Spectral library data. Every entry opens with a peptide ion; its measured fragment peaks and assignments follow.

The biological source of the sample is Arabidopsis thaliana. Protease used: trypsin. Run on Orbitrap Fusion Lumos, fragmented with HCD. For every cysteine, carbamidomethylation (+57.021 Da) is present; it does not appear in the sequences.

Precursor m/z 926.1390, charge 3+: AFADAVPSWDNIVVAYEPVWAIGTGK
159.092 13 imm W
169.134 10 int. VP-CO
178.351 9
191.118 23 a2
197.128 10 int. VP
204.134 8 y2
207.113 9 int. AY-CO
219.113 28 b2
235.107 8 int. AY
242.150 7 int. AIG
258.109 12 int. ADA
290.151 10 b3
293.114 10 int. YE
305.183 8 y3
329.146 11
334.140 16 int. FAD
344.195 10 y4-H2O
353.161 7
357.178 14 int. ADAV
362.204 36 y4
383.206 15 int. PVW
405.178 33 b4
428.216 16
431.194 8
448.220 12 a5
454.246 31 int. PVWA
459.224 16
464.767 11 y9++
475.288 32 y5
476.215 42 b5
486.202 23 int. PSWD
504.246 16
530.262 18
546.326 33 y6
547.294 13
555.222 7
567.330 11 int. PVWAI
575.284 44 b6
583.217 14
600.243 40 int. PSWDN
685.333 20
695.317 7
696.304 19
713.328 59 int. PSWDNI
732.406 39 y7
746.355 7
784.394 11
795.375 14
812.397 34
831.471 8 y8
883.449 8
894.444 8
911.471 21
928.528 100 y9
930.521 12
982.502 14
1039.558 7 y10-H2O
1057.570 26 y10
1174.523 13 b11
1220.634 40 y11
1287.602 14 b12
1291.671 36 y12
1390.739 30 y13
1489.802 17 y14
Chance of being right: 0.99

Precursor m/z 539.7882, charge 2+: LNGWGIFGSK
110.071 6
120.081 32 imm F
129.102 18 y1-H2O
130.065 7
130.086 5 y1-NH3
131.118 12
132.081 16
136.076 14
147.113 11 y1
159.092 14 imm W
166.087 7
175.119 8
178.347 8
183.113 21
187.087 13
199.181 11
200.140 13 a2
201.124 5
211.108 20 b2-NH3
215.139 14
216.113 34
219.149 7
227.175 4
228.134 28 b2
233.165 11
234.145 7 y2
240.135 6
244.108 100
249.160 6
255.146 13
261.159 5
263.139 39
267.146 4 b3-H2O
272.172 12
285.156 11 b3
291.167 21 y3
357.193 21
398.148 5
408.203 9
426.215 33
438.236 39 y4
483.239 7 y9++
492.259 36
511.232 6 b5-NH3
522.277 6
530.786 7 precursor-H2O++
551.321 10 y5
607.287 35
608.340 63 y6
623.332 5 b6-H2O
720.371 30
721.374 60
794.423 16 y7
817.485 6
818.423 6
832.362 7
833.450 18
834.458 56
837.465 9
851.446 71 y8
930.456 12
948.466 13 y9-NH3
964.509 5
965.490 35 y9
Chance of being right: 0.99

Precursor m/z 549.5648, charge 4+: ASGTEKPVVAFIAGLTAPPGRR
159.076 6 b2
159.092 10
169.134 7
175.119 7 y1
187.087 6
201.124 6
213.087 5
233.165 8
240.135 9
249.127 48
274.104 5
291.678 9 y5++
311.172 16
351.203 6
368.685 9
377.721 7 y7++
382.209 19
397.210 5
434.261 7 y8++
453.246 29
462.772 55 y9++
465.246 16
468.248 8
470.760 6 b10++
493.245 6
498.291 98 y10++
500.763 16
521.304 6
539.284 6
544.292 6 b11++
554.834 46 y11++
565.318 8 y5-NH3
582.346 10 y5
587.340 15
587.841 18
608.826 16
610.319 7
628.368 38 y12++
634.347 23
645.325 9
663.887 33 y13++
679.726 11 y20+++
699.401 6
709.070 7
710.337 5
713.423 7 y14++
736.363 51
741.360 5
770.405 16 b8
778.410 10
788.423 17
811.482 25 y16++
821.448 11
831.434 6
849.447 100
868.406 10
869.454 19
870.470 9
903.464 5
913.410 7
940.511 26 b10
980.488 14
1087.578 20 b11
1173.667 8
Chance of being right: 0.99

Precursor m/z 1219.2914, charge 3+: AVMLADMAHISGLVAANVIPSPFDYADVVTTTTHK
171.112 13 b2
178.347 20
186.087 6 int. AN
217.134 8
245.129 7 int. ML
257.126 17 int. AAN
284.171 6 y2
302.153 16 b3
356.192 14 int. VAAN
360.154 12 int. PFD
415.236 9 b4
486.270 11 b5
544.240 9 int. PSPFD
587.313 7 y5
590.291 9 b12-H2O++
641.834 6
655.833 30 b13++
688.361 19 y6
691.359 7
705.365 26 b14++
709.287 6
732.360 7
740.885 17 b15++
776.401 9 b16++
787.431 19 y7
797.893 24 y14++
803.382 7 b8
875.394 7
882.959 29 b18++
886.497 18 y8
889.932 19 y16++
893.371 7
940.437 16 b9
946.473 8 y17++
992.445 8
995.492 9
1001.523 13 y9
1053.522 23 b10
1066.533 8
1072.558 14 y10
1073.548 6
1091.501 7
1140.549 17 b11
1179.587 6
1180.576 8
1197.575 27 b12
1235.625 18 y11
1239.615 7
1251.609 8
1310.654 48 b13
1350.653 15 y12
1409.721 32 b14
1480.759 16 b15
1497.728 6 y13
1551.793 12 b16
1594.769 21 y14
1632.732 6
1665.828 13 b17
1681.801 7 y15
1760.843 11 y16-H2O
1764.899 15 b18
1778.853 100 y16
1877.985 14 b19
1891.925 9 y17
Chance of being right: 0.99